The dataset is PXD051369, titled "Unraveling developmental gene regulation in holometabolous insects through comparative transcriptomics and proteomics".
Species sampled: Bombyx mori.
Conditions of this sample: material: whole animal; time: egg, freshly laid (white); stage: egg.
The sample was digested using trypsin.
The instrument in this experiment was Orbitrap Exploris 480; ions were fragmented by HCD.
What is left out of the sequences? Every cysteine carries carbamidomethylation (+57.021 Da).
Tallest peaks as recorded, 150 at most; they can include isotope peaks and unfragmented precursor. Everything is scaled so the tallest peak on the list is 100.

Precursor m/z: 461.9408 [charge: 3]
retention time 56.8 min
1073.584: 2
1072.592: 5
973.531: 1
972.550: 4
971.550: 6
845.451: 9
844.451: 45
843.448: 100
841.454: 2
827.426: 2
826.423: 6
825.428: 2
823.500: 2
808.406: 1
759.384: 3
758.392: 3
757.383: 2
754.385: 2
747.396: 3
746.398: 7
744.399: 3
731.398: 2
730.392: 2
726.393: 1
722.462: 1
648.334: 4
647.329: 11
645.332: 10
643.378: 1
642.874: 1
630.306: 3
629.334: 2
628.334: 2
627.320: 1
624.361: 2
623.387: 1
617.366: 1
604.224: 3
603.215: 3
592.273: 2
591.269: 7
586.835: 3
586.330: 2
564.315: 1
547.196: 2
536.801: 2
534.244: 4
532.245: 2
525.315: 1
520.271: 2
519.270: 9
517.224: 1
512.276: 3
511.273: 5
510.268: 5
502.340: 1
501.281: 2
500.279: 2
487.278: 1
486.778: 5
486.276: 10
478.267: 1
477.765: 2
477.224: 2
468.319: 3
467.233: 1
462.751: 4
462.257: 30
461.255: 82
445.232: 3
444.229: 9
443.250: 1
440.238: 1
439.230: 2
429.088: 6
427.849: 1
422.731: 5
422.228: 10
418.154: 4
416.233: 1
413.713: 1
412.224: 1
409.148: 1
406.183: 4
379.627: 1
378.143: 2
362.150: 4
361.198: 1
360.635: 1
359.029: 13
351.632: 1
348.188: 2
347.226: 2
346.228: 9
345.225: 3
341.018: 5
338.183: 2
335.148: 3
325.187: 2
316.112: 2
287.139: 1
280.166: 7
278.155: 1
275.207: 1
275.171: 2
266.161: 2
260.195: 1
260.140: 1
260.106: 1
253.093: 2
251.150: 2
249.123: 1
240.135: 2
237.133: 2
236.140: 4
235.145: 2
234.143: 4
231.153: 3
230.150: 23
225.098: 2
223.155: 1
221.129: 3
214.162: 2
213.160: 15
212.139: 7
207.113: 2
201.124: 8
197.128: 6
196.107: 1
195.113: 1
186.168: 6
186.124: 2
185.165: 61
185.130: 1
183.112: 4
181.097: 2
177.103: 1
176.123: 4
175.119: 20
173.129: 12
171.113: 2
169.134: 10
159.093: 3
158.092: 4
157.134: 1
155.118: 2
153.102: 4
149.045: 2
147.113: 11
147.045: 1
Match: VIVTKPVQGTWR
Reliability: 99%
PTMs: none | Elemental formula: C64H106N18O16 | Share of listed intensity explained: 55% | Cleavages seen: 10 of 11
Ions assigned: 158.092 y1-NH3, 159.093 imm W, 169.134 PV-CO internal, 173.129 VT-CO internal, 175.119 y1, 176.123 y1 isotope, 183.112 VT-H2O internal, 185.165 a2, 186.168 a2 isotope, 197.128 PV internal, 201.124 VT internal, 212.139 TK-H2O internal, 213.160 b2, 214.162 b2 isotope, 230.150 TK internal, 231.153 TK internal isotope, 260.140 y4++, 325.187 PVQ internal, 361.198 y2, 413.713 y7-NH3++, 422.228 y7++, 422.731 y7++ isotope, 477.765 y8-NH3++, 478.267 y8-NH3++ isotope, 486.276 y8++, 486.778 y8++ isotope, 487.278 y8++ 2nd isotope, 519.270 y4, 520.271 y4 isotope, 536.801 y9++, 586.330 y10++, 586.835 y10++ isotope, 630.306 y5-NH3, 642.874 y11++, 643.378 y11++ isotope, 647.329 y5, 648.334 y5 isotope, 746.398 y6, 747.396 y6 isotope, 825.428 y7-H2O, 826.423 y7-NH3, 827.426 y7-NH3 isotope, 843.448 y7, 844.451 y7 isotope, 845.451 y7 2nd isotope, 971.550 y8, 972.550 y8 isotope, 1072.592 y9